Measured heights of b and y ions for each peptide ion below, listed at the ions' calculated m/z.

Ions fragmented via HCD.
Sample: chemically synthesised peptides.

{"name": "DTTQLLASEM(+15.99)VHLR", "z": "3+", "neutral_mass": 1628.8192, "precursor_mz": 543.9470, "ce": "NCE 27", "mz_array": [175.119,213.135,217.082,262.669,288.203,318.130,336.187,400.708,425.262,444.224,446.188,479.742,524.330,536.284,559.272,592.826,656.856,671.366,672.356,707.380,743.393,757.903,800.408,887.440,958.477,959.468,1071.562,1184.646], "intensity_array": [89,12,330,10,108,19,28,47,138,367,76,722,78,999,111,851,239,85,35,404,21,15,61,218,256,108,78,39], "assignment": ["y(1)","y(3)++","b(2)","y(4)++","y(2)","b(3)","y(5)++","y(6)++","y(3)","y(7)++","b(4)","y(8)++","y(4)","y(9)++","b(5)","y(10)++","y(11)++","y(5)","b(6)","y(12)++","b(7)","y(13)++","y(6)","y(7)","y(8)","b(9)","y(9)","y(10)"]}

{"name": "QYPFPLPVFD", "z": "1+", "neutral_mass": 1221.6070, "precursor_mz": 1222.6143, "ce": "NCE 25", "mz_array": [281.113,292.129,389.182,477.234,536.250,590.318,633.303,687.371,746.387,834.440,843.440,931.492,942.508,1089.577,1094.556], "intensity_array": [63,43,33,767,53,17,31,790,415,41,32,999,127,123,80], "assignment": ["y(2)","b(2)","b(3)","y(4)","b(4)","y(5)","b(5)","y(6)","b(6)","y(7)","b(7)","y(8)","b(8)","b(9)","y(9)"]}

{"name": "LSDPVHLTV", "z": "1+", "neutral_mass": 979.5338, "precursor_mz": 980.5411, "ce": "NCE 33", "mz_array": [316.150,413.203,469.277,512.271,649.330,665.398,762.414], "intensity_array": [216,247,606,468,999,322,679], "assignment": ["b(3)","b(4)","y(4)","b(5)","b(6)","y(6)","b(7)"]}

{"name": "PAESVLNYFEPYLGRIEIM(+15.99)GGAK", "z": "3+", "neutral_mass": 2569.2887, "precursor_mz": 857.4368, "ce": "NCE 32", "mz_array": [147.113,169.097,218.150,275.171,298.140,332.193,385.172,479.228,484.240,592.312,597.324,710.884,721.355,775.406,848.940,874.430,925.478,930.472,987.493,1044.035,1047.562,1093.569,1137.085,1201.607,1237.125,1420.762], "intensity_array": [222,867,58,58,999,151,569,74,249,102,200,548,73,221,545,52,41,380,605,659,69,164,253,253,120,178], "assignment": ["y(1)","b(2)","y(2)","y(3)","b(3)","y(4)","b(4)","y(5)","b(5)","y(6)","b(6)","y(13)++","y(7)","y(14)++","y(15)++","b(8)","b(16)++","y(16)++","y(17)++","y(18)++","y(10)","y(19)++","y(20)++","y(21)++","y(22)++","y(13)"]}

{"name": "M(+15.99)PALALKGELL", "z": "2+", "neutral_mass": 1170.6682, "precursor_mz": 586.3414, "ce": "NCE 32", "mz_array": [132.102,245.095,245.186,316.133,429.217,464.252,500.254,512.824,520.794,559.345,613.338,672.429,741.433,743.466,856.550,1024.640,1040.581], "intensity_array": [654,999,436,735,263,267,228,289,180,453,279,487,43,824,667,264,154], "assignment": ["y(1)","b(2)","y(2)","b(3)","b(4)","b(9)++","b(5)","y(10)++","b(10)++","y(5)","b(6)","y(6)","b(7)","y(7)","y(8)","y(10)","b(10)"]}

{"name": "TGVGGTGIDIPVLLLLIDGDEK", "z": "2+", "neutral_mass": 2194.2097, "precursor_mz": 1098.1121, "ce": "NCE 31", "mz_array": [159.076,258.145,276.155,315.166,372.188,391.182,448.204,473.235,530.257,563.231,643.341,676.315,758.368,789.399,871.452,902.483,1015.567,1067.573,1128.651,1180.657,1227.719,1293.741,1324.772,1406.825,1437.856,1552.883,1665.967,1722.989,1938.079], "intensity_array": [98,152,129,64,57,29,285,57,27,363,67,337,264,372,100,267,161,24,139,24,40,12,999,14,111,209,36,85,18], "assignment": ["b(2)","b(3)","y(2)","b(4)","b(5)","y(3)","y(4)","b(6)","b(7)","y(5)","b(8)","y(6)","b(9)","y(7)","b(10)","y(8)","y(9)","b(12)","y(10)","b(13)","y(11)","b(14)","y(12)","b(15)","y(13)","y(14)","y(15)","y(16)","y(19)"]}

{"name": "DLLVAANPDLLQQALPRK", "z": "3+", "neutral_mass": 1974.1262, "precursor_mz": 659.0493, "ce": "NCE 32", "mz_array": [147.113,229.118,303.214,342.202,400.267,420.756,441.271,477.298,512.308,513.351,533.840,583.345,584.388,591.354,639.880,696.902,697.388,712.446,732.420,767.939,794.441,817.473,840.505,874.015,953.589,1066.673,1181.700,1278.753,1392.796,1463.833,1534.870], "intensity_array": [42,999,22,545,442,5,70,9,22,149,61,12,124,15,671,205,173,170,181,406,20,249,236,56,175,83,40,290,28,11,8], "assignment": ["y(1)","b(2)","y(2)","b(3)","y(3)","y(7)++","b(4)","y(8)++","b(5)","y(4)","y(9)++","b(6)","y(5)","y(10)++","y(11)++","y(12)++","b(7)","y(6)","y(13)++","y(14)++","b(8)","y(15)++","y(7)","y(16)++","y(8)","y(9)","y(10)","y(11)","y(12)","y(13)","y(14)"]}

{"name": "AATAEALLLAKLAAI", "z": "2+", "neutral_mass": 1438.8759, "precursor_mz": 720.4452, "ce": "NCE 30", "mz_array": [132.102,143.081,203.139,244.129,274.176,315.166,387.260,444.209,515.246,515.355,527.319,583.861,586.392,619.379,628.330,699.476,741.414,812.560,854.498,925.535,996.682,1053.630,1125.724,1166.714,1196.761,1237.751,1297.809,1308.789], "intensity_array": [523,326,999,421,99,215,83,364,479,577,304,82,694,36,546,509,402,319,252,206,125,70,96,202,38,227,10,61], "assignment": ["y(1)","b(2)","y(2)","b(3)","y(3)","b(4)","y(4)","b(5)","b(6)","y(5)","b(11)++","b(12)++","y(6)","b(13)++","b(7)","y(7)","b(8)","y(8)","b(9)","b(10)","y(10)","b(11)","y(11)","b(12)","y(12)","b(13)","y(13)","b(14)"]}

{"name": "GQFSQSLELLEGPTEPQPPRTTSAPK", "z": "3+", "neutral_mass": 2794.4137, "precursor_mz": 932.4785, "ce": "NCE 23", "mz_array": [186.087,244.166,315.203,420.188,477.772,548.246,590.328,635.278,654.849,748.362,753.899,782.410,846.931,877.405,903.473,954.537,960.015,990.489,1024.537,1081.079,1103.573,1124.595,1179.648,1188.624,1197.600,1232.616,1289.637], "intensity_array": [21,85,11,190,159,158,286,95,45,107,290,999,632,118,593,42,418,159,582,286,125,630,111,331,18,108,45], "assignment": ["b(2)","y(2)","y(3)","b(4)","y(9)++","b(5)","y(11)++","b(6)","y(12)++","b(7)","y(14)++","y(15)++","y(16)++","b(8)","y(17)++","y(9)","y(18)++","b(9)","y(19)++","y(20)++","b(10)","y(21)++","y(11)","y(22)++","b(22)++","b(11)","b(12)"]}

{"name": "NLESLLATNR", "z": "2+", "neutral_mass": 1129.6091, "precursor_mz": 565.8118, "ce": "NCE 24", "mz_array": [175.119,228.134,289.162,357.177,390.210,444.209,452.248,461.247,508.790,557.293,574.331,670.377,687.415,741.414,774.447,842.462,903.489], "intensity_array": [15,609,58,272,197,99,21,520,47,211,576,76,195,21,733,3,999], "assignment": ["y(1)","b(2)","y(2)","b(3)","y(3)","b(4)","y(8)++","y(4)","y(9)++","b(5)","y(5)","b(6)","y(6)","b(7)","y(7)","b(8)","y(8)"]}

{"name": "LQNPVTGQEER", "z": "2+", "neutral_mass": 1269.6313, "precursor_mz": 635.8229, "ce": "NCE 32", "mz_array": [175.119,242.150,304.162,356.193,433.204,458.230,515.252,579.281,618.284,719.332,818.400,915.453,1029.496], "intensity_array": [330,935,96,316,99,251,109,48,354,431,102,999,721], "assignment": ["y(1)","b(2)","y(2)","b(3)","y(3)","y(8)++","y(9)++","y(10)++","y(5)","y(6)","y(7)","y(8)","y(9)"]}

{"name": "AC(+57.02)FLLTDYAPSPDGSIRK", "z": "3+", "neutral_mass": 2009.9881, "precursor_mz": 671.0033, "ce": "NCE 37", "mz_array": [147.113,232.075,303.214,379.143,386.719,416.298,430.235,478.762,492.228,514.280,560.352,605.312,675.378,772.431,821.386,859.463,956.516,1027.553,1190.616,1305.643,1406.691,1519.775], "intensity_array": [78,538,23,283,190,22,44,92,73,44,495,46,139,313,38,176,999,204,91,48,62,22], "assignment": ["y(1)","b(2)","y(2)","b(3)","y(7)++","y(3)","y(8)++","y(9)++","b(4)","y(10)++","y(5)","b(5)","y(6)","y(7)","b(7)","y(8)","y(9)","y(10)","y(11)","y(12)","y(13)","y(14)"]}

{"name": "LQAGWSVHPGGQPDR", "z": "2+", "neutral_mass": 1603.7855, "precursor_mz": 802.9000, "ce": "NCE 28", "mz_array": [175.119,242.150,313.187,370.208,387.199,432.210,515.257,525.260,556.288,572.279,618.299,629.300,643.320,646.810,682.329,726.353,742.388,746.358,863.412,879.447,962.480,976.500,1033.521,1049.512,1218.601,1235.592,1292.613,1363.650,1430.681], "intensity_array": [126,163,50,28,114,36,21,29,49,27,48,65,37,117,317,999,45,79,422,362,135,9,9,280,47,43,76,142,54], "assignment": ["y(1)","b(2)","b(3)","b(4)","y(3)","y(8)++","y(4)","y(10)++","b(5)","y(5)","y(11)++","y(6)","b(6)","y(12)++","y(13)++","y(7)","b(7)","y(14)++","y(8)","b(8)","y(9)","b(9)","b(10)","y(10)","b(12)","y(11)","y(12)","y(13)","b(14)"]}

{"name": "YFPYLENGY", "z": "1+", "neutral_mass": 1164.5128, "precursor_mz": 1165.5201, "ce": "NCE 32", "mz_array": [239.103,311.139,353.146,408.192,571.255,595.272,684.339,813.382,855.388,1002.457], "intensity_array": [115,647,239,416,121,235,150,91,999,69], "assignment": ["y(2)","b(2)","y(3)","b(3)","b(4)","y(5)","b(5)","b(6)","y(7)","y(8)"]}